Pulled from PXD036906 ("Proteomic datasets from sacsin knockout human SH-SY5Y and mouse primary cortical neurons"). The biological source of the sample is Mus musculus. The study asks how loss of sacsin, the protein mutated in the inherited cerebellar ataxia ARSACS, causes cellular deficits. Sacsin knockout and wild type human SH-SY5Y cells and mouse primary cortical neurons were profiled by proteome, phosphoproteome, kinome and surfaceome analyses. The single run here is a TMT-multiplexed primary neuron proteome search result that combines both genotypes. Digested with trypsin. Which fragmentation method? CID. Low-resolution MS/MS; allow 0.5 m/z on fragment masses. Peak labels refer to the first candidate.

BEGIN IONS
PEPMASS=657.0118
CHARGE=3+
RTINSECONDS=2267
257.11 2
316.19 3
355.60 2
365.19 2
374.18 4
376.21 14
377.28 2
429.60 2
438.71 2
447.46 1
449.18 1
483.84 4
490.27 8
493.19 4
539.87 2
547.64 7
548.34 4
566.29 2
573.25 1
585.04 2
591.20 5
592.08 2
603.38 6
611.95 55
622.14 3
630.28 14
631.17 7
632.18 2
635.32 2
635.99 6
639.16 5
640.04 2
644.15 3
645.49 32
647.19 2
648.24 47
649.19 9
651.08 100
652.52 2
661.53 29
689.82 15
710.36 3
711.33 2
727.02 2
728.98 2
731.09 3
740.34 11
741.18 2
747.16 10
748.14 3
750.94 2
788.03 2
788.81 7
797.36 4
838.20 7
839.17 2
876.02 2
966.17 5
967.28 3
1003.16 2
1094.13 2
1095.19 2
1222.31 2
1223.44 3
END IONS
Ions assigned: 374.18 = y5^2, 376.21 = y1, 377.28 = y1 M+1, 483.84 = b6^2, 490.27 = y2, 547.64 = b7^2, 591.20 = y3, 592.08 = y3 M+1, 611.95 = b8^2, 630.28 = y9^2 or y4-H2O, 639.16 = b3, 640.04 = b3 M+1, 648.24 = y4, 649.19 = y4 M+1, 651.08 = p-H2O^3, 661.53 = b9^2, 689.82 = b10^2, 710.36 = b4, 740.34 = b11^2, 747.16 = y5, 748.14 = y5 M+1, 797.36 = b12^2, 838.20 = b5, 839.17 = b5 M+1, 966.17 = b6, 967.28 = b6 M+1, 1222.31 = b8
Shortlist:
1. [TMT6plex]-MYDAQQQQVGTNK[TMT6plex], probability 0.99
Mods: a TMT 6/10/11-plex tag on the N-terminus and a TMT 6/10/11-plex tag on K13
Formula: C78[13C]8H139N21[15N]2O27S
Theoretical neutral mass: 1968.0141 Da
Explained intensity: 74%
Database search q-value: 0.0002
Species: Mus musculus
Precursor neutral mass: 1968.014 Da
Residues the ladder does not order: M1-D3